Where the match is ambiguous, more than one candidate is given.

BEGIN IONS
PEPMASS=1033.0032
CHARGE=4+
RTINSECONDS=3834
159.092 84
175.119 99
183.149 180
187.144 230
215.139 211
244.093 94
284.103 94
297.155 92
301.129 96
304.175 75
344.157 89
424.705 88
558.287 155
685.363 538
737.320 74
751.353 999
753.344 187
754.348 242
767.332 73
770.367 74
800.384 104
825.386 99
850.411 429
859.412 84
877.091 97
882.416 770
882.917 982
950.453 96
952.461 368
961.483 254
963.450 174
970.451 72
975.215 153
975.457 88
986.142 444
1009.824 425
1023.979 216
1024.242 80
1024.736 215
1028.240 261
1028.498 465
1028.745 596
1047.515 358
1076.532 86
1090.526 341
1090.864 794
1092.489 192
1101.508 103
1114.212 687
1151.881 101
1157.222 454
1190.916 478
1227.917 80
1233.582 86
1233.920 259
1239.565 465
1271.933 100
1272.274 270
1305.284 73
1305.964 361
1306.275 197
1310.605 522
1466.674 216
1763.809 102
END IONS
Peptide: TLTNQTEAELATPEGIYERPVDYLPERDVYESLC(cam)R via the M+1 peak
P(correct): 90%
Calculated monoisotopic mass: 4126.9794 Da | Share of listed intensity explained: 46% | Backbone bonds with an ion: 13 of 34 | Protein match: Prolyl 4-hydroxylase subunit alpha-2 (P4HA2, O15460) | Location: 261-295 | Species: Homo sapiens | Observed mass: 4127.984 Da (M+1 peak) | Stretches of unproven order: T1-L2, T3-N4, P13-E14, G15-D22, Y23-C34
Assignments: 175.119 y(1), 187.144 a(2), 215.139 b(2), 344.157 internal TNQ, 558.287 b(5), 770.367 b(7)-H2O, 850.411 y(13)^2+, 859.412 b(8), 877.091 y(21)^3+, 952.461 y(23)^3+, 970.451 b(9)-H2O, 986.142 y(24)^3+, 1009.824 y(25)^3+, 1028.240 p-H2O^4+, 1028.498 p-NH3^4+, 1028.745 p-NH3^4+ iso1, 1047.515 y(26)^3+, 1090.526 y(27)^3+, 1090.864 y(27)^3+ iso1, 1114.212 y(28)^3+, 1157.222 y(29)^3+, 1190.916 y(30)^3+, 1233.582 y(31)^3+, 1233.920 y(31)^3+ iso1, 1305.284 y(33)^3+

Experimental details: Sample source (organism): Homo sapiens. Recorded for this sample: strain: U2OS; material: cells; method: Q Exactive HF; fraction: F4. Digestion protease: trypsin. Precursor fragmentation: HCD.